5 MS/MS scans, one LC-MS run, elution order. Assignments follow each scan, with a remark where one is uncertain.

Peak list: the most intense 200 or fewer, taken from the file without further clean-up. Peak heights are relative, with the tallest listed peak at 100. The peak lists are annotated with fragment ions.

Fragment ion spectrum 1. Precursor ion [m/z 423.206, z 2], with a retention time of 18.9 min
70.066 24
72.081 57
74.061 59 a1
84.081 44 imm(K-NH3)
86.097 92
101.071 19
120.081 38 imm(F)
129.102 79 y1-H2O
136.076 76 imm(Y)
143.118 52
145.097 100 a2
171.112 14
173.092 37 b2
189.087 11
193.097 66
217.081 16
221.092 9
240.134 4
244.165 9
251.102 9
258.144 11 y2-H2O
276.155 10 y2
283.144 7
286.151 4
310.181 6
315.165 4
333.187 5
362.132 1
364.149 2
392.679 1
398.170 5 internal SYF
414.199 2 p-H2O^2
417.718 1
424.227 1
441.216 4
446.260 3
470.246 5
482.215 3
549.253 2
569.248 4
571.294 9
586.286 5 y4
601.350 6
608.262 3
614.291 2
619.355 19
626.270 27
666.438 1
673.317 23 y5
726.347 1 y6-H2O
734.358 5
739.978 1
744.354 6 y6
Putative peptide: TASYFEK
P(correct): 65%

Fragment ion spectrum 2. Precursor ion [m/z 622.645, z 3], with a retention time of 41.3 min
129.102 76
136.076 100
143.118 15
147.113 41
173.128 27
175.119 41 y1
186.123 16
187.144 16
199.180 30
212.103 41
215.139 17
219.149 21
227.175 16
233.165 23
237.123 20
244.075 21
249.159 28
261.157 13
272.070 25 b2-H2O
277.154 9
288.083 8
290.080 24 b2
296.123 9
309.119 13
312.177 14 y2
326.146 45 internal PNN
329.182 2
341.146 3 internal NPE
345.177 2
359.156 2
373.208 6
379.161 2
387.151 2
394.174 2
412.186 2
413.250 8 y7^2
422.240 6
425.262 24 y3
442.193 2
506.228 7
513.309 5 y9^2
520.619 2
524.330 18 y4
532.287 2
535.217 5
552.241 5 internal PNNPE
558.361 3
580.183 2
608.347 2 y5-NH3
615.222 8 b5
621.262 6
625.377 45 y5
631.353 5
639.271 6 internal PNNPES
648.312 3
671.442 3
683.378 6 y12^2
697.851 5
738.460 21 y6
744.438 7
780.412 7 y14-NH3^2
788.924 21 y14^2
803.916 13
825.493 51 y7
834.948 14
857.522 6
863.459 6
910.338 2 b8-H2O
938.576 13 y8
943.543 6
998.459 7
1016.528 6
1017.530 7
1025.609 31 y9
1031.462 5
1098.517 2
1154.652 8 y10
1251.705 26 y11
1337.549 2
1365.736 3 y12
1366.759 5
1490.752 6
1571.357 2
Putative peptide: EC[Carbamidomethyl]PNNPESISLTVLHR
P(correct): 99%
Calculated monoisotopic mass: 1864.9101 Da

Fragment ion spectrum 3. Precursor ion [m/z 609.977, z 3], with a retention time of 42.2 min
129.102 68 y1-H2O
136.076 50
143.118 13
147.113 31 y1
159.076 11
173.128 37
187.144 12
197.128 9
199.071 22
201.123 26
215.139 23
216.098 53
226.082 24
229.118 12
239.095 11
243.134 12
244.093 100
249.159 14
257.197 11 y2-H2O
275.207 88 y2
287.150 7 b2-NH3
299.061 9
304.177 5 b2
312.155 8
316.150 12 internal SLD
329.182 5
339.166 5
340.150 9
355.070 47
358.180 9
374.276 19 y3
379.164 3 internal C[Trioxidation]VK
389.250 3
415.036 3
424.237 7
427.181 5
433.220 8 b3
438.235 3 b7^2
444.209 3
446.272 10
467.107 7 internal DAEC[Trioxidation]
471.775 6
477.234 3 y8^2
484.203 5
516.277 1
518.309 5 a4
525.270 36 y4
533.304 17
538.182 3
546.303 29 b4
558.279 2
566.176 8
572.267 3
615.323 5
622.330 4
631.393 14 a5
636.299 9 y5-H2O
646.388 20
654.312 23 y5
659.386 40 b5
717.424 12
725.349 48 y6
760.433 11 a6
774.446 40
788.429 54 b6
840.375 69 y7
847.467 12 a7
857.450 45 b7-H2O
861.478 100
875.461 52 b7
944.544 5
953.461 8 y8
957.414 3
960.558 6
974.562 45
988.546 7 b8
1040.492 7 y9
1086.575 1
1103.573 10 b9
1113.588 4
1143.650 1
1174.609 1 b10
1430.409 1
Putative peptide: FRELLESLDAEC[Trioxidation]VKK
P(correct): 90%
Calculated monoisotopic mass: 1826.9084 Da

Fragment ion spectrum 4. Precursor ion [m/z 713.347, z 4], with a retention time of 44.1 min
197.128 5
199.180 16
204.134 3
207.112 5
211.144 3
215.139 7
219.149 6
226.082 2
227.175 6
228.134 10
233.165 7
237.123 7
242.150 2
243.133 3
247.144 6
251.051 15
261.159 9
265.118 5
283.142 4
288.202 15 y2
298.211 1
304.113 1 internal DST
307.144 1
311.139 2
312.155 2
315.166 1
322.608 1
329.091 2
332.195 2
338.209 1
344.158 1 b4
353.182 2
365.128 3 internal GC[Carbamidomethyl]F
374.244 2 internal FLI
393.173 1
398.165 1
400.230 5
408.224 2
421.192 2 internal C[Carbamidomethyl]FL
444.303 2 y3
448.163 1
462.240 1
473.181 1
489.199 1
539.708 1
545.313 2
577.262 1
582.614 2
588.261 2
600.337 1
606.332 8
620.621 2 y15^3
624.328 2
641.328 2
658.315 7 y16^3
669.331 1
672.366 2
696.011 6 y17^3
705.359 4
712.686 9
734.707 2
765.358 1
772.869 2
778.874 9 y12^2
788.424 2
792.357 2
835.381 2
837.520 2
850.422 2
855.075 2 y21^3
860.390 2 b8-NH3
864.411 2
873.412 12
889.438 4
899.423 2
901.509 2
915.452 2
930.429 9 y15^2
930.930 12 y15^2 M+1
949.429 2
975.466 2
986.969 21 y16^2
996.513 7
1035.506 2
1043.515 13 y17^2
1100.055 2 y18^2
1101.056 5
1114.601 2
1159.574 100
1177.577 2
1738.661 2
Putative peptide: TGQGC[Carbamidomethyl]FLIIDSTGYKNENYEDRIR via the M+1 peak
P(correct): 90%
Calculated monoisotopic mass: 2848.3450 Da

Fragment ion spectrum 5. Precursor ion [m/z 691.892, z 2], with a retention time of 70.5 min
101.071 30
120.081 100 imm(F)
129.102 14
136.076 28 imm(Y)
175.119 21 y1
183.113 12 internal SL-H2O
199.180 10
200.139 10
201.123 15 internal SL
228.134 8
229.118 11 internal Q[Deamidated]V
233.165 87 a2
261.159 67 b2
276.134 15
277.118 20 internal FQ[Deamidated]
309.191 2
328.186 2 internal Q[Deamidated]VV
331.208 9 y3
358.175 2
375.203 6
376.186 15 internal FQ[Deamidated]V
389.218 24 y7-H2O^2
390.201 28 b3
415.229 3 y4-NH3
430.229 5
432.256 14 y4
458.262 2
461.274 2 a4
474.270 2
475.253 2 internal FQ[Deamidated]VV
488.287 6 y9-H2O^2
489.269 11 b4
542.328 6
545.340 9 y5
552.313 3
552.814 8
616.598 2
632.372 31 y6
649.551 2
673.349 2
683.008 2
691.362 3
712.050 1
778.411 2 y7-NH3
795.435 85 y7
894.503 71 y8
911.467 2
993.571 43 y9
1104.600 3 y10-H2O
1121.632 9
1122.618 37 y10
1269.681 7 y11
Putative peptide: IFQ[Deamidated]VVYSLTGVR
P(correct): 90%
Alternative assignments: IFQVVYSLTGVR via the M+1 peak (5%)
The extra dalton could be deamidation or an isotope peak.
Calculated monoisotopic mass: 1381.7606 Da

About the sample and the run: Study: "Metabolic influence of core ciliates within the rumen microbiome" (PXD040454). The specimen is from Capra hircus. Conditions of this sample: material: rumen fluid. Digested with trypsin. Acquired on Q Exactive HF.